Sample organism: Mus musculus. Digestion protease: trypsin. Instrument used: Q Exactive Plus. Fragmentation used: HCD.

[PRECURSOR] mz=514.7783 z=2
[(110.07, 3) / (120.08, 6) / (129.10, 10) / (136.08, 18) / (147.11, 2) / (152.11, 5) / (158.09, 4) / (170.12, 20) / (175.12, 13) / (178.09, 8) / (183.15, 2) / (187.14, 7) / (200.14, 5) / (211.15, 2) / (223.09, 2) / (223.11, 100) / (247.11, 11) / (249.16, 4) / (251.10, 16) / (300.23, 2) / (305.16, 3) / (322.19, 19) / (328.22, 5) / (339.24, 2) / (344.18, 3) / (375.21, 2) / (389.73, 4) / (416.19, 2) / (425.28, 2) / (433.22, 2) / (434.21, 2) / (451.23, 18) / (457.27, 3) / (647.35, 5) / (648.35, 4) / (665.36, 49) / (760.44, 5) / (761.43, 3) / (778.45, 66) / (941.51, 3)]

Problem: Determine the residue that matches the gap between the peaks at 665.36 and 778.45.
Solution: Measured gap 113.09 versus residue mass 113.08: a match to leucine or isoleucine (L/I).

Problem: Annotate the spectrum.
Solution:
| m/z | ion |
|---|---|
| 223.11 | a2 |
| 778.45 | y5 |
| 665.36 | y4 |
| 322.19 | y2 |
| 136.08 | Imm-Y |
| 451.23 | y3 |
| 251.10 | b2 |
| 175.12 | y1 |
| 120.08 | Imm-F |
| 760.44 | y5-H2O |
| 647.35 | y4-H2O |
| 328.22 | internal-LK[hydroxyisobutyryl] |
| 158.09 | y1-NH3 |
| 389.73 | y5 2+ |
| 305.16 | y2-NH3 |
| 457.27 | internal-LK[hydroxyisobutyryl]E |
| 344.18 | internal-K[hydroxyisobutyryl]E |
| 941.51 | y6 |
| 434.21 | y3-NH3 |
| 433.22 | y3-H2O |
| 300.23 | internal-LK[hydroxyisobutyryl]-CO |

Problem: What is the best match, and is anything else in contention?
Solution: SYLK[hydroxyisobutyryl]EFR
Confidence in the match: strong
Also possible: none

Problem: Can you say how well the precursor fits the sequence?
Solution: The error is +8.0 ppm, given a calculated m/z of 514.7742.

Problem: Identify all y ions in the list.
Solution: y1, y2, y3, y4, y5 and y6.